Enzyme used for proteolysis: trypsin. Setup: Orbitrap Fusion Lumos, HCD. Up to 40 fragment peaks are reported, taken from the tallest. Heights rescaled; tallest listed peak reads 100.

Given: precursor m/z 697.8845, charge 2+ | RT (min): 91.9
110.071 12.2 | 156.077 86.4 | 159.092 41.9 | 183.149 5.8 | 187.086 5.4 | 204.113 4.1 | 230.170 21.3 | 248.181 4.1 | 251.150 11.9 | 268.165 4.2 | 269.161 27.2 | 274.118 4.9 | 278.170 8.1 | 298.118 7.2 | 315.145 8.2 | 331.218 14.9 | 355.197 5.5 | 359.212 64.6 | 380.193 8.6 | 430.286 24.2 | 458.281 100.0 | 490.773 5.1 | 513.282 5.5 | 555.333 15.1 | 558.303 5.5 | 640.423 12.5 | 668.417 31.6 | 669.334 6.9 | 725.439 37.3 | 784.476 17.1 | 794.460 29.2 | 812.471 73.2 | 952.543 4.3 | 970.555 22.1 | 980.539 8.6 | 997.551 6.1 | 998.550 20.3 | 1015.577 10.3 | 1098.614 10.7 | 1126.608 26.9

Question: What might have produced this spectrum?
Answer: [TMT6plex]-EVPIGSWQLH (near certain, 99%)

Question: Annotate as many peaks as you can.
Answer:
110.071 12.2 [imm H] | 156.077 86.4 [y1] | 159.092 41.9 [imm W] | 183.149 5.8 [?] | 187.086 5.4 [?] | 204.113 4.1 [?] | 230.170 21.3 [tag ion] | 248.181 4.1 [?] | 251.150 11.9 [y2-H2O] | 268.165 4.2 [internal PIG] | 269.161 27.2 [y2] | 274.118 4.9 [internal SW] | 278.170 8.1 [?] | 298.118 7.2 [?] | 315.145 8.2 [internal WQ] | 331.218 14.9 [a1] | 355.197 5.5 [internal PIGS] | 359.212 64.6 [b1] | 380.193 8.6 [y3-NH3] | 430.286 24.2 [a2] | 458.281 100.0 [b2] | 490.773 5.1 [?] | 513.282 5.5 [?] | 555.333 15.1 [b3] | 558.303 5.5 [?] | 640.423 12.5 [a4] | 668.417 31.6 [b4] | 669.334 6.9 [internal PIGSWQ] | 725.439 37.3 [b5] | 784.476 17.1 [a6] | 794.460 29.2 [b6-H2O] | 812.471 73.2 [b6] | 952.543 4.3 [?] | 970.555 22.1 [a7] | 980.539 8.6 [b7-H2O] | 997.551 6.1 [?] | 998.550 20.3 [b7] | 1015.577 10.3 [?] | 1098.614 10.7 [a8] | 1126.608 26.9 [b8]

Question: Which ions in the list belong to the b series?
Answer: b1, b2, b3, b4, b5, b6, b7 and b8.

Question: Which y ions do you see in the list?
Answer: y1 and y2.

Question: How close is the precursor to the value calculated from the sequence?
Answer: The theoretical value, m/z 697.8851, yields a relative error of -0.9 ppm.